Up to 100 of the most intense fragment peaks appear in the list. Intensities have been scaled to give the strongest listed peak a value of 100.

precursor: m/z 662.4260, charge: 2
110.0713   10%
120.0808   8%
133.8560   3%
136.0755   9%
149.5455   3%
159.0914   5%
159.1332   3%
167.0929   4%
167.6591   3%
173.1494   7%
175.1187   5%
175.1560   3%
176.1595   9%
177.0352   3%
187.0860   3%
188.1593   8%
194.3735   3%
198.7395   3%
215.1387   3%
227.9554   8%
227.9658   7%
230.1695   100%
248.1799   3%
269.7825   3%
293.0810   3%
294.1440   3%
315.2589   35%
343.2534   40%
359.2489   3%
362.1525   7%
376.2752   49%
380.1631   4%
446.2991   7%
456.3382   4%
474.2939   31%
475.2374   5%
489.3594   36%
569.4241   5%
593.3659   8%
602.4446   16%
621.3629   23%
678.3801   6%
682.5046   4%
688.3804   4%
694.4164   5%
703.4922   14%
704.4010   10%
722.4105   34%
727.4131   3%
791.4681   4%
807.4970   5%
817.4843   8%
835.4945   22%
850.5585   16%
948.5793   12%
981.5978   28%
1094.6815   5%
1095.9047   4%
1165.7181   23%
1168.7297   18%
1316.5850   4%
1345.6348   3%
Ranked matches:
- [+229.1629]-IMFTIIK[+229.1629] (confidence 0.99)
Formula: C58[13C]8H112N10[15N]2O13S
Calculated mass: 1322.8402 Da
Explained intensity: 72%
Backbone bonds with an ion: 6 of 6
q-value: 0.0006
Observed mass: 1322.837 Da
Order not fixed by the main ion series: none
Identified fragments: 376.2752 y(1), 489.3594 y(2), 602.4446 y(3), 703.4922 y(4), 850.5585 y(5), 981.5978 y(6), 343.2534 b(1), 474.2939 b(2), 621.3629 b(3), 722.4105 b(4), 835.4945 b(5), 948.5793 b(6), 359.2489 y(1)-NH3, 704.4010 b(4)-H2O, 817.4843 b(5)-H2O, 315.2589 a(1), 446.2991 a(2), 593.3659 a(3), 694.4164 a(4), 807.4970 a(5), 215.1387 internal TI, 362.1525 internal MFT-H2O, 380.1631 internal MFT, 120.0808 Imm-F, 230.1695 cleaved tag

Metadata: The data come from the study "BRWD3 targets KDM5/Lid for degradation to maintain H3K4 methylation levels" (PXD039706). Source organism: Drosophila melanogaster. Experimental condition: material: embryos; time: 18-24 h after egg laying; extract: anti-HA immunoprecipitation; mixed conditions: BRWD3-HA IP and Oregon-R control IP, 3 replicates each. Protease used: trypsin. MS/MS on Orbitrap Fusion, fragmentation by HCD.